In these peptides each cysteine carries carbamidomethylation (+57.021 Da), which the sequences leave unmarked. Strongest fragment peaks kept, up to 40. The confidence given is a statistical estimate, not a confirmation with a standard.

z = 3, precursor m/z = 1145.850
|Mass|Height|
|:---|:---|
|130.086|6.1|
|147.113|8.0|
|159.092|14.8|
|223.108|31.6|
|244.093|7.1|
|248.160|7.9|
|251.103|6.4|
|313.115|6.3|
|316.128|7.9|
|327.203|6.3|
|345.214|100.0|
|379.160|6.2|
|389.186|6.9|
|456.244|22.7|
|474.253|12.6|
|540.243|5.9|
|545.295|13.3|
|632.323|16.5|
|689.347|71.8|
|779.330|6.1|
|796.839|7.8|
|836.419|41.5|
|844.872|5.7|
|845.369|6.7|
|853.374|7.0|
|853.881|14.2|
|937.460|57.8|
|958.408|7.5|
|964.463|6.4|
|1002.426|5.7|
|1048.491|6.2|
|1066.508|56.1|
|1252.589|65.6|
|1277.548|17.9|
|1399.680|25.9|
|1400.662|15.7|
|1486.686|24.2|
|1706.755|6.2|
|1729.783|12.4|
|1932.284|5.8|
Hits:
1. SYQNSGLDHFQNSNIDQSFWETFGSAEPTK isolated at M+1, probability 0.90
Mods: none
Formula: C151H212N40O53
Monoisotopic mass: 3433.5123 Da
Bonds covered: 18 of 29
Peak labels: 130.086 y1-NH3+ | 147.113 y1+ | 159.092 imm(W) | 223.108 a2+ | 244.093 int(DQ) | 248.160 y2+ | 251.103 b2+ | 316.128 int(WE) | 327.203 y3-H2O+ | 345.214 y3+ | 379.160 b3+ | 456.244 y4-H2O+ | 474.253 y4+ | 545.295 y5+ | 632.323 y6+ | 689.347 y7+ | 796.839 b14++ | 836.419 y8+ | 844.872 b15-NH3++ | 845.369 b15-NH3++ M+1 | 853.374 b15++ | 853.881 b15++ M+1 | 937.460 y9+ | 1002.426 b9+ | 1048.491 y10-H2O+ | 1066.508 y10+ | 1252.589 y11+ | 1277.548 b11+ | 1486.686 y13+ | 1729.783 y15+

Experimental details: The biological material was derived from Homo sapiens. Fragmentation technique: HCD.